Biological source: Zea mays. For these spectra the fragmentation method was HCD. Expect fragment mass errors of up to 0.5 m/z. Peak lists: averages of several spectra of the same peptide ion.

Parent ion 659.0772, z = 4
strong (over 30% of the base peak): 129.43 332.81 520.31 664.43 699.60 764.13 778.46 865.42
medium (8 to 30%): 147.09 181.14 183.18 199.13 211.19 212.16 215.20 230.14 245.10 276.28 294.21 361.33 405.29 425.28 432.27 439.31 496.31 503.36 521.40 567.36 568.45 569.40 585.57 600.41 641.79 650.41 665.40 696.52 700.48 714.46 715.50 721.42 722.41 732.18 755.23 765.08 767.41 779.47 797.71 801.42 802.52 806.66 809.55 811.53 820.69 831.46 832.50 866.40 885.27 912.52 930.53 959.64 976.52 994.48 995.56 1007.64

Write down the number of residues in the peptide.
Residues: 24.

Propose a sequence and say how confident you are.
M[Oxidation]KEDPTLKPILDEIESGGPAAMM[Oxidation]K
Probability: 0.90
Competing matches: M[Oxidation]KEDPTLKPILDEIESGGPAAM[Oxidation]MK (confidence 0.10)

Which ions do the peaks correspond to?
147.09 [y1], 276.28 [b2 or y2-H2O], 294.21 [y2], 332.81 [y6++], 361.33 [y7++], 405.29 [b3], 425.28 [y3], 496.31 [y4], 520.31 [b4], 521.40 [b4 isotope], 567.36 [y5], 585.57 [b10++], 664.43 [y6], 665.40 [y6 isotope], 699.60 [b12++], 721.42 [y7], 722.41 [y7 isotope], 764.13 [b13++], 778.46 [y8], 779.47 [y8 isotope], 811.53 [b14-H2O++], 820.69 [b14++], 831.46 [b7], 832.50 [b7 isotope], 865.42 [y9], 866.40 [y9 isotope], 885.27 [b15++], 959.64 [b8], 976.52 [y10-H2O or b18-H2O++], 994.48 [y10], 995.56 [y10 isotope]